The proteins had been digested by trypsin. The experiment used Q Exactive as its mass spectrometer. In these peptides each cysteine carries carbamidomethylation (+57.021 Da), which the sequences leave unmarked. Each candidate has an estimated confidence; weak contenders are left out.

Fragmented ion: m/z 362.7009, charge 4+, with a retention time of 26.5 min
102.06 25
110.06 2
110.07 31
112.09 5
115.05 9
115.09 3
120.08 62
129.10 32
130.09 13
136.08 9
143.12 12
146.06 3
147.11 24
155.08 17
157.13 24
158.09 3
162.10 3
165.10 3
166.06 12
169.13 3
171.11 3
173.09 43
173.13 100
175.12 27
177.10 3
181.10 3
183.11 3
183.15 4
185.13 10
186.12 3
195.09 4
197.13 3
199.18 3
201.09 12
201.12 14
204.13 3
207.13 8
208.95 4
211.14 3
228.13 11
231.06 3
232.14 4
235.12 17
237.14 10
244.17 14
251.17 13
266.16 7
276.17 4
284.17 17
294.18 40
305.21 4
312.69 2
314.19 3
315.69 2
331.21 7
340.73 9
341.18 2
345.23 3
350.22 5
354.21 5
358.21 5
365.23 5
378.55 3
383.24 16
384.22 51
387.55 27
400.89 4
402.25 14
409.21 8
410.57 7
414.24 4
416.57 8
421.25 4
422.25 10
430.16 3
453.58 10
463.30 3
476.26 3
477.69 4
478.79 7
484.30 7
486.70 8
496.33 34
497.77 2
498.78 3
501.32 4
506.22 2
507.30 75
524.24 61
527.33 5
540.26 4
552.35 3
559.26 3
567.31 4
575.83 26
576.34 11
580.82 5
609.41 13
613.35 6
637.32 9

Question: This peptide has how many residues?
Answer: Peptide length = 13 residues.

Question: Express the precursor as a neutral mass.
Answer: 1446.774 Da, found by subtracting 1.00728 from the m/z and multiplying the difference by 4.

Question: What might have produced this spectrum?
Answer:
* AEPHGINVEGLRR (prob. 99%)

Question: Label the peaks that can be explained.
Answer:
| m/z | ion |
|---|---|
| 102.06 | immonium E |
| 110.07 | immonium H |
| 112.09 | immonium R-NH3 |
| 158.09 | y1-NH3 |
| 173.09 | a2 |
| 175.12 | y1 |
| 201.09 | b2 |
| 251.17 | y4^2 |
| 314.19 | y2-NH3 |
| 315.69 | y5^2 |
| 365.23 | y6^2 |
| 384.22 | y10^3 |
| 416.57 | y11^3 |
| 422.25 | y7^2 |
| 478.79 | y8^2 |
| 484.30 | y4-NH3 |
| 498.78 | y9-NH3^2 |
| 501.32 | y4 |
| 507.30 | y9^2 |
| 567.31 | y10-NH3^2 |
| 575.83 | y10^2 |
| 613.35 | y5-NH3 |

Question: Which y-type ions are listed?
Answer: y1, y4, y5, y6, y7, y8, y9, y10 and y11.